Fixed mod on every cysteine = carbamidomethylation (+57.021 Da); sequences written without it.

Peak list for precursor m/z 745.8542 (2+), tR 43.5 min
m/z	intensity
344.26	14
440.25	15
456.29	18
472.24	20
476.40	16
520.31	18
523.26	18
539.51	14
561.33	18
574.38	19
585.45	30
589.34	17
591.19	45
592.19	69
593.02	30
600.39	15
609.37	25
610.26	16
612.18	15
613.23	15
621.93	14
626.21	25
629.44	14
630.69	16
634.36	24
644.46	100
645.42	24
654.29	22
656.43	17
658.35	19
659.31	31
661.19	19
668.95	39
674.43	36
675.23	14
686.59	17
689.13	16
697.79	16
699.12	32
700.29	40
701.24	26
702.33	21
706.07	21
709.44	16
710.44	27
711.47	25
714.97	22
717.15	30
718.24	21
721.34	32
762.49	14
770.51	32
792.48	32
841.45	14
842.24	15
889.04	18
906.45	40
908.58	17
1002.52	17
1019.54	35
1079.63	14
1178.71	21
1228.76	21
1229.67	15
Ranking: {"(+42.01)-TSLQLNASNCQGR": "99%"}
Modifications: acetylation on the N-terminus; Elemental formula: C58H99N21O23S; Theoretical neutral mass: 1489.6943 Da; Bonds covered: 8 of 12; Precursor neutral mass: 1489.694 Da; Stretches of unproven order: S2-L3, C10-R13
Annotation: b3 = 344.26; b4 = 472.24; y4 = 520.31; y10 2+ = 574.38; b5 = 585.45; y5 = 634.36; y12 2+ = 674.43; y6 = 721.34; b7 = 770.51; y7 = 792.48; y8 = 906.45; y9-NH3 = 1002.52; y9 = 1019.54

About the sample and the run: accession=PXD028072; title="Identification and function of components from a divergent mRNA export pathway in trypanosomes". Sample organism: Trypanosoma cruzi Dm28c. The sample: strain: Dm28c; genotype: wild type. Digestion protease: trypsin. MS instrument: LTQ Orbitrap XL ETD. Fragment tolerance: 0.5 m/z.